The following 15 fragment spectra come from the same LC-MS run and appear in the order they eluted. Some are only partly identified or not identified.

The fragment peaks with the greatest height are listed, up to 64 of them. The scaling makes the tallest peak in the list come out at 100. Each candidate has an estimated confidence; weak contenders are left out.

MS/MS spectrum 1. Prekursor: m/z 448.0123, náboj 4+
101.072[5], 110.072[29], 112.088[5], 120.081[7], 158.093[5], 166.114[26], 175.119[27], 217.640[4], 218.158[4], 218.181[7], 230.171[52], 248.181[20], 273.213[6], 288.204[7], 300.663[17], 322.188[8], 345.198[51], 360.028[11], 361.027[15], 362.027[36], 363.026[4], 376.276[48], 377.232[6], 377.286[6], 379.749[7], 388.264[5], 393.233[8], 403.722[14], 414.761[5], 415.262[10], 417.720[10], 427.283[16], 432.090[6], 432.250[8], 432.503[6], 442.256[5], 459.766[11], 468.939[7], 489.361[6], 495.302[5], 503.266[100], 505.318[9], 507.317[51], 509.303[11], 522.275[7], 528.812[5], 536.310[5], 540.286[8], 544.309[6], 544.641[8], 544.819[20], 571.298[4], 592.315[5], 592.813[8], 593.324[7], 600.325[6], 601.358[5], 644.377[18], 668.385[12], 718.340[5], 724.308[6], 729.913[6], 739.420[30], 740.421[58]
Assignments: 175.119 = y1 +R, 166.114 = y2^2 +R, 379.749 = b3^2 +[TMT6plex]-GK[TMT6plex]N, 459.766 = b4^2 +C[Carbamidomethyl], 509.303 = b5^2 +V, 544.819 = b6^2 +A, 601.358 = b7^2 +I, 729.913 = b10^2 +AAD, 158.093 = y1-NH3, 571.298 = y5-NH3, 536.310 = b6-NH3^2, 112.088 = immonium R-NH3, 230.171 = tag ion
Peptide call: [TMT6plex]-GK[TMT6plex]NC[Carbamidomethyl]VAIAADRR
Match confidence: probable
Runners-up: none
Chemical formula: C69[13C]8H135N23[15N]2O21S | Cleavages seen: 7 of 11 | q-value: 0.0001

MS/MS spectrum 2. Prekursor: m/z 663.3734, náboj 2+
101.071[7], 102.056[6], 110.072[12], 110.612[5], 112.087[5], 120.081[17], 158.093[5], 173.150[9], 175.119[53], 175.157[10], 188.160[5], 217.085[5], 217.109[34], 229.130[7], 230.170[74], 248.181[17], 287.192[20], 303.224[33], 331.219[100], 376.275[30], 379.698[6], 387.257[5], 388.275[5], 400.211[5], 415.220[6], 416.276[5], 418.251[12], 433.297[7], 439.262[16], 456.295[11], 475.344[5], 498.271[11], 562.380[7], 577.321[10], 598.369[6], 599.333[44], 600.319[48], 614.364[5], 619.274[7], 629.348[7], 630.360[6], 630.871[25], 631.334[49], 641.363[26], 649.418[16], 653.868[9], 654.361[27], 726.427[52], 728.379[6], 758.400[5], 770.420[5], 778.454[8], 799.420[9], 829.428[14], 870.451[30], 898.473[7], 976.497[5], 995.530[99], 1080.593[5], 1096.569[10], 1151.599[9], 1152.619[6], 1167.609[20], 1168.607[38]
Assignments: 175.119 = y1 +R, 456.295 = y4 +PLA, 598.369 = y6 +AA, 726.427 = y7 +Q, 898.473 = y9 +GD, 995.530 = y10 +P, 498.271 = y10^2, 331.219 = b1 +[TMT6plex]-T, 600.319 = b4 +PGD, 728.379 = b5 +Q, 799.420 = b6 +A, 870.451 = b7 +A, 1080.593 = b9 +PL, 158.093 = y1-NH3, 229.130 = y2-NH3, 439.262 = y4-NH3, 303.224 = a1, 101.071 = immonium Q, 112.087 = immonium R-NH3, 230.170 = tag ion
Peptide call: [TMT6plex]-TPGDQAAPLAR
Match confidence: confident
Runners-up: none
Chemical formula: C54[13C]4H97N16[15N]O18 | Cleavages seen: 8 of 10 | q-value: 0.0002 | Protein's organism: Rattus norvegicus

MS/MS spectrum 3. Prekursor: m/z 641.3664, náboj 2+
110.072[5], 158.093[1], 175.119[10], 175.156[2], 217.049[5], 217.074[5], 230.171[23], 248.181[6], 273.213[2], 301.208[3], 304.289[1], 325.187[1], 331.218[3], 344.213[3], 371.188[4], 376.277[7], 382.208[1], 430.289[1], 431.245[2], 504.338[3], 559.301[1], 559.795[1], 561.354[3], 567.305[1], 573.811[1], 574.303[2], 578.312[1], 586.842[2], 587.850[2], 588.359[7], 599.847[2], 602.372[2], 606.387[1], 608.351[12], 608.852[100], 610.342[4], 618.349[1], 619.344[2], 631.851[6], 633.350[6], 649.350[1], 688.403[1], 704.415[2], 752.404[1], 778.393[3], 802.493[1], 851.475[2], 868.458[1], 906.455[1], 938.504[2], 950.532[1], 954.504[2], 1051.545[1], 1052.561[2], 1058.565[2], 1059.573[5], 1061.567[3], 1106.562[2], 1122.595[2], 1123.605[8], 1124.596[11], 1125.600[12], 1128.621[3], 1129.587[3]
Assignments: 376.277 = y1 +K[TMT6plex], 504.338 = y2 +Q, 704.415 = y4 +AE, 851.475 = y5 +F, 938.504 = y6 +S, 344.213 = b1 +[TMT6plex]-N, 431.245 = b2 +S, 578.312 = b3 +F, 649.350 = b4 +A, 778.393 = b5 +E, 906.455 = b6 +Q, 230.171 = tag ion
Peptide call: [TMT6plex]-NSFAEQK[TMT6plex]
Match confidence: probable
Runners-up: none
Chemical formula: C51[13C]8H94N12[15N]2O17 | Cleavages seen: 6 of 6 | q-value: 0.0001

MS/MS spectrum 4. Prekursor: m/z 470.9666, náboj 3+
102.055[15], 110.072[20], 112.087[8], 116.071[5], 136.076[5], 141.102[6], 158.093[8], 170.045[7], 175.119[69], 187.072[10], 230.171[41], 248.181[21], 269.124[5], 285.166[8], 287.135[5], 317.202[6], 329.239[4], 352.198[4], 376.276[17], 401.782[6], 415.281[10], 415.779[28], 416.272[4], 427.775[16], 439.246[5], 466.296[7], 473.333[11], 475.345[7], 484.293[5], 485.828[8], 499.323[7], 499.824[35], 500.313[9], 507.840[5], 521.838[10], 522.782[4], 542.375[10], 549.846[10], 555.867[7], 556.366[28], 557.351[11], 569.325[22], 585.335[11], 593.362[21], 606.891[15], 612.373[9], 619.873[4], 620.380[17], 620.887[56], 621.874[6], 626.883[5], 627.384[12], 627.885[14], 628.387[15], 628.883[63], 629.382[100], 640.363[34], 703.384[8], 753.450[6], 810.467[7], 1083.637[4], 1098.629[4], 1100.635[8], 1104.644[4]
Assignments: 175.119 = y1 +R, 427.775 = y5^2, 329.239 = b1 +[TMT6plex]-V, 557.351 = b3 +LD, 521.838 = b5^2 +QK[TMT6plex], 158.093 = y1-NH3, 352.198 = y3-NH3, 112.087 = immonium R-NH3, 230.171 = tag ion
Peptide call: [TMT6plex]-VLDQK[TMT6plex]PPR
Match confidence: probable
Runners-up: none
Chemical formula: C58[13C]8H113N15[15N]2O16 | Cleavages seen: 4 of 7 | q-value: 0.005

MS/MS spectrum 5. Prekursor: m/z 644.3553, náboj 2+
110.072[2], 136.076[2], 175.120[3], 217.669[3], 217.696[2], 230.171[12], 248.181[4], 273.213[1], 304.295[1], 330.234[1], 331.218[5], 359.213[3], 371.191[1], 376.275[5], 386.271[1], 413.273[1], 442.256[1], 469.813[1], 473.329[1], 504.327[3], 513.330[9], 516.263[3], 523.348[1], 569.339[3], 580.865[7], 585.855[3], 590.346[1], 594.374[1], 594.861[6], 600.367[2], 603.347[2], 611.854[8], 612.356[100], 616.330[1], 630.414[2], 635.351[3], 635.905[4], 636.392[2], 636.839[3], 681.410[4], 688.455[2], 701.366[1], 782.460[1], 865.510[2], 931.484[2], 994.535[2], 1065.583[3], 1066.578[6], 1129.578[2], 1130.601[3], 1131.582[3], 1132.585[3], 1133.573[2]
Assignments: 376.275 = y1 +K[TMT6plex], 523.348 = y2 +F, 594.374 = y3 +A, 681.410 = y4 +S, 782.460 = y5 +T, 359.213 = b1 +[TMT6plex]-E, 701.366 = b5-CH4SO, 331.218 = a1, 612.356 = p-CH4SO^2, 635.351 = p-H2O^2, 230.171 = tag ion
Peptide call: [TMT6plex]-EM[Oxidation]TSAFK[TMT6plex]
Match confidence: probable
Runners-up: none
Chemical formula: C51[13C]8H96N10[15N]2O17S | Cleavages seen: 6 of 6 | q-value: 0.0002 | Protein's organism: Rattus norvegicus

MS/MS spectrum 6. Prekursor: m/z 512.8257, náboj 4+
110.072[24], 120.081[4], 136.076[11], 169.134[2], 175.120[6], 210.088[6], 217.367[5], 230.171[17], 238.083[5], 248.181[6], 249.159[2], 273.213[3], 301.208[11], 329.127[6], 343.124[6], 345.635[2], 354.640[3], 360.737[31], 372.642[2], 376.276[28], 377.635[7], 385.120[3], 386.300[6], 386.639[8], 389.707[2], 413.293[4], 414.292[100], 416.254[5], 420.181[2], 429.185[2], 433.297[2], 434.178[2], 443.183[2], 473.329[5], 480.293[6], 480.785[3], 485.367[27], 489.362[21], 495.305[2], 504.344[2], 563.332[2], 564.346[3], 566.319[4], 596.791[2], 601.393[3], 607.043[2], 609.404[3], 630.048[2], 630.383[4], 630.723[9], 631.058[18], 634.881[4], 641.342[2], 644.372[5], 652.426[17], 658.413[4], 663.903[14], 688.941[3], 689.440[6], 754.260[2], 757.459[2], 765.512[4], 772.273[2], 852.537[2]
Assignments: 376.276 = y1 +K[TMT6plex], 609.404 = y6^2, 416.254 = b3^2 +[TMT6plex]-K[TMT6plex]ED, 230.171 = tag ion
Peptide call: [TMT6plex]-K[TMT6plex]EDIK[TMT6plex]LEEK[TMT6plex]
Match confidence: possible
Runners-up: [TMT6plex]-K[TMT6plex]SNIPDLGIYLK[TMT6plex] - unlikely

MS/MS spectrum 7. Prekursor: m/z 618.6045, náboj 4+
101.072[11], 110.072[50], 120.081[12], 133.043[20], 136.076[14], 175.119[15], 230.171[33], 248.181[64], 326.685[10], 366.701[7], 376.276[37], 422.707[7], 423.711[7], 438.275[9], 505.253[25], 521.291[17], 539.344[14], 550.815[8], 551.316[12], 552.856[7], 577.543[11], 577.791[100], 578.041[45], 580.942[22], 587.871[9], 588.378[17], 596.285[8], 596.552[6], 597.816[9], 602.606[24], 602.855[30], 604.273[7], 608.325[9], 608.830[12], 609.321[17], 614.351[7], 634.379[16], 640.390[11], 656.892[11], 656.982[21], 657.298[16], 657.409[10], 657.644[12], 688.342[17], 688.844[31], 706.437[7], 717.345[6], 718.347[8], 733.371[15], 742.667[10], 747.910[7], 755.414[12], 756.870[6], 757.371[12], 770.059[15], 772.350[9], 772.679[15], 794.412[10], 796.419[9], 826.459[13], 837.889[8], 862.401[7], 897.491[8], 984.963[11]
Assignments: 376.276 = y1 +K[TMT6plex], 552.856 = y5^2, 588.378 = y6^2 +A, 656.892 = y7^2 +H, 438.275 = y7^3, 706.437 = y8^2 +V, 826.459 = y10-NH3^2, 602.606 = p-CH4SO^4, 614.351 = p-NH3^4, 101.072 = immonium Q, 110.072 = immonium H, 230.171 = tag ion, 602.855 = p-CH4SO^4 isotope
Peptide call: [TMT6plex]-VQQM[Oxidation]AEQVHALK[TMT6plex]EEK[TMT6plex]
Match confidence: probable
Runners-up: none
Chemical formula: C99[13C]12H186N25[15N]3O32S | Cleavages seen: 5 of 14 | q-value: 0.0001 | Protein's organism: Rattus norvegicus

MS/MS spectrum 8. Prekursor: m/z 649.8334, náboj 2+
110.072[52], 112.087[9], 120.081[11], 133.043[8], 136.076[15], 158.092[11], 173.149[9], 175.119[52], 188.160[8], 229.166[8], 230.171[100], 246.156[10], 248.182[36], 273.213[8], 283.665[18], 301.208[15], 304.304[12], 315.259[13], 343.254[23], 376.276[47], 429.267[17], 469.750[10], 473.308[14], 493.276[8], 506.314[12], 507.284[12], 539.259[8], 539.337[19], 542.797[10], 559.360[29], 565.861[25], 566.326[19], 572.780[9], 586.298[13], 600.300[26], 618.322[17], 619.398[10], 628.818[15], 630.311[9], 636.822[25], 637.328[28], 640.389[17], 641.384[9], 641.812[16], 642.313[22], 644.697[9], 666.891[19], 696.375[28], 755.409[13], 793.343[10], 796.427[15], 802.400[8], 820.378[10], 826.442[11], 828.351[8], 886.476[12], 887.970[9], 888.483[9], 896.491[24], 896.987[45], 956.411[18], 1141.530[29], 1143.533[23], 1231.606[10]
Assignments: 175.119 = y1 +R, 793.343 = y7, 956.411 = y8 +Y, 343.254 = b1 +[TMT6plex]-L, 506.314 = b2 +Y, 619.398 = b3 +I, 158.092 = y1-NH3, 315.259 = a1, 112.087 = immonium R-NH3, 133.043 = immonium C(cam), 136.076 = immonium Y, 230.171 = tag ion
Peptide call: [TMT6plex]-LYIC[Carbamidomethyl]AGC[Carbamidomethyl]GR
Match confidence: probable
Runners-up: none
Chemical formula: C52[13C]4H92N15[15N]O15S2 | Cleavages seen: 4 of 8 | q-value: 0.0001 | Protein's organism: Rattus norvegicus

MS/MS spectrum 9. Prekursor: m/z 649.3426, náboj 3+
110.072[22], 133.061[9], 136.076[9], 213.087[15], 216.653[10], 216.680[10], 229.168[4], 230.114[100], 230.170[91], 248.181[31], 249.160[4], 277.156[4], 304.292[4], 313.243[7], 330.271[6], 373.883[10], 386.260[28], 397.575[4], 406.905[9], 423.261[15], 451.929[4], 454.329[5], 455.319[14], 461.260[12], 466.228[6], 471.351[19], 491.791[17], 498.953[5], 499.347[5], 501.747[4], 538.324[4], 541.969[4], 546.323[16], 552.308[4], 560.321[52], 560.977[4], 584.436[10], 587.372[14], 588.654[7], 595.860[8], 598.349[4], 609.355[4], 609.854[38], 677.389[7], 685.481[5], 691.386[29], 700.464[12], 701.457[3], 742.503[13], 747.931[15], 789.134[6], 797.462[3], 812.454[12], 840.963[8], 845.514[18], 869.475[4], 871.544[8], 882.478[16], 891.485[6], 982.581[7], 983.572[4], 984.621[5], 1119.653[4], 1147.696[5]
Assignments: 797.462 = y7, 552.308 = b3 +[TMT6plex]-GQH, 466.228 = b6^2 +YTD, 501.747 = b7^2 +A, 110.072 = immonium H, 136.076 = immonium Y, 230.170 = tag ion
Peptide call: [TMT6plex]-GQHYTDAFAQVNPLR
Match confidence: probable
Runners-up: none
Chemical formula: C84[13C]4H133N24[15N]O25 | Cleavages seen: 4 of 14 | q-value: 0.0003

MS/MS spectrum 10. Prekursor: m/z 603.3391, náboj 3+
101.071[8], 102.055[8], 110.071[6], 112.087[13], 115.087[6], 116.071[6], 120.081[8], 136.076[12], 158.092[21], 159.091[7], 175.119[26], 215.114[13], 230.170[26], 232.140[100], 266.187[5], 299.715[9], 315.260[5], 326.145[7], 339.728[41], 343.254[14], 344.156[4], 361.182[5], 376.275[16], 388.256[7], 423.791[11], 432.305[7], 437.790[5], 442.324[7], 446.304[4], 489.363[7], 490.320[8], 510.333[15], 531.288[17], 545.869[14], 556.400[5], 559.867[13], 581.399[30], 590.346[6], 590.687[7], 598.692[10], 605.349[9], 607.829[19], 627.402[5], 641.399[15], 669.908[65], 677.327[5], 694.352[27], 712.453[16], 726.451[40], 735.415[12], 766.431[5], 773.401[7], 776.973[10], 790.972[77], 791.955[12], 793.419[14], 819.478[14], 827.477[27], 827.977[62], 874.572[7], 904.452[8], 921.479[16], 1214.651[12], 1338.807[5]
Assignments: 376.275 = y1 +K[TMT6plex], 490.320 = y2 +N, 766.431 = y4 +FE, 773.401 = b6, 101.071 = immonium Q, 102.055 = immonium E, 120.081 = immonium F, 230.170 = tag ion
Peptide call: [TMT6plex]-GQSDVGVAVFENK[TMT6plex]
Match confidence: probable
Runners-up: none
Chemical formula: C74[13C]8H132N18[15N]2O25 | Cleavages seen: 4 of 12 | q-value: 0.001

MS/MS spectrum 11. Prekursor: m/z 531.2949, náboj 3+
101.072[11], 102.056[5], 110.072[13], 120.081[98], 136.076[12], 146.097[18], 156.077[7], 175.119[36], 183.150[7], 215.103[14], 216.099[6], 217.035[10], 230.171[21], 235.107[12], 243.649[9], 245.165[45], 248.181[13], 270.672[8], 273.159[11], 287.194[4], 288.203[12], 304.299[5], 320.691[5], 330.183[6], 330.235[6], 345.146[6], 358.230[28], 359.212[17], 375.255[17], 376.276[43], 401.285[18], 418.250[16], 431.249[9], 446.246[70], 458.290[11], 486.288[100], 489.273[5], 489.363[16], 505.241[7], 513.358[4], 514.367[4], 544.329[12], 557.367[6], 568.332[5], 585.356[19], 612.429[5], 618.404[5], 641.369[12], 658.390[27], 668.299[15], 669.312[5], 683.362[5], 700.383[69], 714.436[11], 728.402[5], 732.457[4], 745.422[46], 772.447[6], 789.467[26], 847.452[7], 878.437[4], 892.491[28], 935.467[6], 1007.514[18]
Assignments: 175.119 = y1 +R, 288.203 = y2 +I, 401.285 = y3 +L, 658.390 = y5 +QE, 745.422 = y6 +S, 892.491 = y7 +F, 1007.514 = y8 +D, 287.194 = b1 +[TMT6plex]-G, 358.230 = b2 +A, 486.288 = b3 +Q, 585.356 = b4 +V, 700.383 = b5 +D, 847.452 = b6 +F, 641.369 = y5-NH3, 320.691 = y5-H2O^2, 568.332 = b4-NH3, 683.362 = b5-NH3, 330.235 = a2, 458.290 = a3, 215.103 = internal-VD, 216.099 = internal-SQ, 235.107 = internal-FS, 101.072 = immonium Q, 102.056 = immonium E, 120.081 = immonium F, 230.171 = tag ion
Peptide call: [TMT6plex]-GAQVDFSQELIR
Match confidence: confident
Runners-up: none
Chemical formula: C67[13C]4H115N18[15N]O22 | Cleavages seen: 10 of 11 | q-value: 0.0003 | Protein's organism: Rattus norvegicus

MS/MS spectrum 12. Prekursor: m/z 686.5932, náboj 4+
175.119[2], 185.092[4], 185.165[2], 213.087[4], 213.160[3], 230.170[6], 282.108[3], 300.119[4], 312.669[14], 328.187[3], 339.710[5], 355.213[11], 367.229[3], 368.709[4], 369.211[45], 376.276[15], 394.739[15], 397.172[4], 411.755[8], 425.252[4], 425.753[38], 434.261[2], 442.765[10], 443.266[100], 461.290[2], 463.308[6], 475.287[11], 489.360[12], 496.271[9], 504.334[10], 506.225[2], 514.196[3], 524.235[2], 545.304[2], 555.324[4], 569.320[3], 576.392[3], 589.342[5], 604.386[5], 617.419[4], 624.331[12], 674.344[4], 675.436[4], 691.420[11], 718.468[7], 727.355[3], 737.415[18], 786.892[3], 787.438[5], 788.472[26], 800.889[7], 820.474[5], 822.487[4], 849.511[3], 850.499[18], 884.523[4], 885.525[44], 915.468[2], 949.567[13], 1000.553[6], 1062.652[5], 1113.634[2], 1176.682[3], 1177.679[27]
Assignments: 175.119 = y1 +R, 545.304 = y4 +QLE, 674.344 = y5 +E, 787.438 = y6 +I, 727.355 = b11^2, 800.889 = b12^2 +F, 230.170 = tag ion
Peptide call: [TMT6plex]-NVAQYNANHPDFPMQIEQLER
Match confidence: probable
Runners-up: none
Chemical formula: C117[13C]4H184N33[15N]O37S | Cleavages seen: 6 of 20 | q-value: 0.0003

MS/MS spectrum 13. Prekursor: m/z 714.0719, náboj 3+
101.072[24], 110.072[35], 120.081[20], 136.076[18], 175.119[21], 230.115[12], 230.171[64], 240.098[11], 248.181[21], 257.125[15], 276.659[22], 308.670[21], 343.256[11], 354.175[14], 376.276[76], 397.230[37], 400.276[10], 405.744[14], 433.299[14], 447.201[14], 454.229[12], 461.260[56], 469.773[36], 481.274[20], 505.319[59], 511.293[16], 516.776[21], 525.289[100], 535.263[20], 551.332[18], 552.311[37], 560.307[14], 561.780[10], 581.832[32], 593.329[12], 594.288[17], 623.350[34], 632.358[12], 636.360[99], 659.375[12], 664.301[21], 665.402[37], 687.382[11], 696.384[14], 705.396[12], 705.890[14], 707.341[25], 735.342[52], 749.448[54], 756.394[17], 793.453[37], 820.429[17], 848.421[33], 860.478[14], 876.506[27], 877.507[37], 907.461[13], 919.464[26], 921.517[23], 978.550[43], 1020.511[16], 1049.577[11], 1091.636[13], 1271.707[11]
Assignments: 376.276 = y1 +K[TMT6plex], 505.319 = y2 +E, 636.360 = y3 +M, 749.448 = y4 +L, 877.507 = y5 +Q, 978.550 = y6 +T, 1091.636 = y7 +L, 481.274 = b2 +[TMT6plex]-NH, 552.311 = b3 +A, 276.659 = b3^2, 665.402 = b4 +L, 793.453 = b5 +Q, 397.230 = b5^2, 921.517 = b6 +Q, 461.260 = b6^2, 1049.577 = b7 +Q, 525.289 = b7^2, 581.832 = b8^2 +L, 632.358 = b9^2 +T, 696.384 = b10^2 +Q, 860.478 = y5-NH3, 516.776 = b7-NH3^2, 623.350 = b9-H2O^2, 687.382 = b10-H2O^2, 230.115 = internal-TQ, 257.125 = internal-QQ, 101.072 = immonium Q, 110.072 = immonium H, 230.171 = tag ion
Peptide call: [TMT6plex]-NHALQQQLTQLMEK[TMT6plex]
Match confidence: confident
Runners-up: none
Chemical formula: C87[13C]8H160N24[15N]2O27S | Cleavages seen: 12 of 13 | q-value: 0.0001 | Protein's organism: Rattus norvegicus

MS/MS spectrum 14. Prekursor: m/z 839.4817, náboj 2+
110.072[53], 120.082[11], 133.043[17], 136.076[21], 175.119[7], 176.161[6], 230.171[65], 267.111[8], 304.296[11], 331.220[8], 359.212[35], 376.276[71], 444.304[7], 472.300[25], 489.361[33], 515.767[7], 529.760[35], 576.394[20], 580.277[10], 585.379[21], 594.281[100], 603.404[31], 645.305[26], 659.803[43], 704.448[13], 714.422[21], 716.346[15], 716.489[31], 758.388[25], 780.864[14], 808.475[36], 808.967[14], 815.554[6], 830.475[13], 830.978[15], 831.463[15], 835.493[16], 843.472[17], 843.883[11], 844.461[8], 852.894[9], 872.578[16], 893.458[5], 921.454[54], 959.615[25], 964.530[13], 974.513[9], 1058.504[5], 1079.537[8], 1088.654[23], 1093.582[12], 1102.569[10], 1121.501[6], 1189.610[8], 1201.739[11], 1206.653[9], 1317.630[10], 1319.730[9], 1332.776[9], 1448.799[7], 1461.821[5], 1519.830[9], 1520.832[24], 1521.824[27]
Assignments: 376.276 = y1 +K[TMT6plex], 489.361 = y2 +L, 576.394 = y3 +S, 704.448 = y4 +Q, 835.493 = y5 +M, 964.530 = y6 +E, 1093.582 = y7 +E, 1206.653 = y8 +L, 1319.730 = y9 +L, 359.212 = b1 +[TMT6plex]-E, 472.300 = b2 +L, 585.379 = b3 +L, 714.422 = b4 +E, 843.472 = b5 +E, 974.513 = b6 +M, 1102.569 = b7 +Q, 1189.610 = b8 +S, 331.220 = a1, 444.304 = a2, 830.475 = p-H2O^2, 830.978 = p-NH3^2, 230.171 = tag ion
Peptide call: [TMT6plex]-ELLEEMQSLK[TMT6plex]
Match confidence: confident
Runners-up: none
Chemical formula: C68[13C]8H130N14[15N]2O23S | Cleavages seen: 9 of 9 | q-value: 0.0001 | Protein's organism: Rattus norvegicus

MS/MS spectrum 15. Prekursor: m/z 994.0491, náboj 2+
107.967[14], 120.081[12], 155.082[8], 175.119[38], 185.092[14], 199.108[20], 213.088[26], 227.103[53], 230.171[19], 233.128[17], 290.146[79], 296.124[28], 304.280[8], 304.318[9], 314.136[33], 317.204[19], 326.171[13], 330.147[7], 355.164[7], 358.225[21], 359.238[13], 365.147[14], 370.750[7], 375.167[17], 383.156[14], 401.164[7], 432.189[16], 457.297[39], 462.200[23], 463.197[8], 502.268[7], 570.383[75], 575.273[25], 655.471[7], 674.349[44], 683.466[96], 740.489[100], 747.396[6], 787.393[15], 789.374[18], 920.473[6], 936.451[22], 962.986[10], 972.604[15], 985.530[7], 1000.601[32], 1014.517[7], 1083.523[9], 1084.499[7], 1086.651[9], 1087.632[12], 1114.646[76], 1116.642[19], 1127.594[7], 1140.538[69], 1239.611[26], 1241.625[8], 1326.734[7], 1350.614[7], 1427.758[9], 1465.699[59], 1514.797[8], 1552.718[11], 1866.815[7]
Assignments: 175.119 = y1 +R, 359.238 = y3 +IA, 787.393 = y7, 1014.517 = y9 +NI, 1127.594 = y10 +L, 317.204 = b1 +[TMT6plex]-S, 747.396 = b4 +PFW, 1087.632 = b7 +ILN, 985.530 = p-NH3^2, 120.081 = immonium F, 230.171 = tag ion
Peptide call: [TMT6plex]-SPFWILNIPSEDIAR
Match confidence: probable
Runners-up: none
Chemical formula: C90[13C]4H144N21[15N]O25 | Cleavages seen: 8 of 14 | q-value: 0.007 | Protein's organism: Rattus norvegicus

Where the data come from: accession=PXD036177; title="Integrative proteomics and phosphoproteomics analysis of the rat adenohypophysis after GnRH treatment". The origin of the sample is Rattus norvegicus. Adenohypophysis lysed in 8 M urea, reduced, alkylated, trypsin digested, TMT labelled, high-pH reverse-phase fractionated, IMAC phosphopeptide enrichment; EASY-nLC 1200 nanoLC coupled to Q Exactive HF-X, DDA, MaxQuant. Sample conditions: material: adenohypophysis; multiplexed conditions: negative control and GnRH (gonadorelin) treated. Enzymatic digestion was performed using trypsin. Dissociation method: HCD.